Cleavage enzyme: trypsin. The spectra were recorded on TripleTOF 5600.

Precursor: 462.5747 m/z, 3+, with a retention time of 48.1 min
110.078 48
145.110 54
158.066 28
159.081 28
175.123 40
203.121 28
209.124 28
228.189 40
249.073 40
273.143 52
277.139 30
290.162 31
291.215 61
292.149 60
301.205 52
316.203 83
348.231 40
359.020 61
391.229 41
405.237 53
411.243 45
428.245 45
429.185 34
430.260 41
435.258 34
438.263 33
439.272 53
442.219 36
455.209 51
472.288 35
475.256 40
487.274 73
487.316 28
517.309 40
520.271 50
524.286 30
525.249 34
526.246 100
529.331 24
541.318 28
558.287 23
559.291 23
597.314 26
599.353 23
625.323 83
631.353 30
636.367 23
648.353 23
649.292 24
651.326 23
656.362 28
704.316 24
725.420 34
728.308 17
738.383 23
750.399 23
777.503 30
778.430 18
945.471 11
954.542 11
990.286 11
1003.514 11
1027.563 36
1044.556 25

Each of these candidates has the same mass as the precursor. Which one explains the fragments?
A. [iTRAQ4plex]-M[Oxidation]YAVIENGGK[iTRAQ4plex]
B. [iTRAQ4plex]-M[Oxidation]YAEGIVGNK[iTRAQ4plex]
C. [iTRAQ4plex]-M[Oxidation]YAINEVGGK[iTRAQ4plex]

Candidate A.

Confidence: secure, 99%
Assigned peaks:
* 145.110 = whole tag
* 291.215 = y1
* 292.149 = b1
* 348.231 = y2
* 455.209 = b2
* 526.246 = b3
* 625.323 = b4
* 648.353 = y5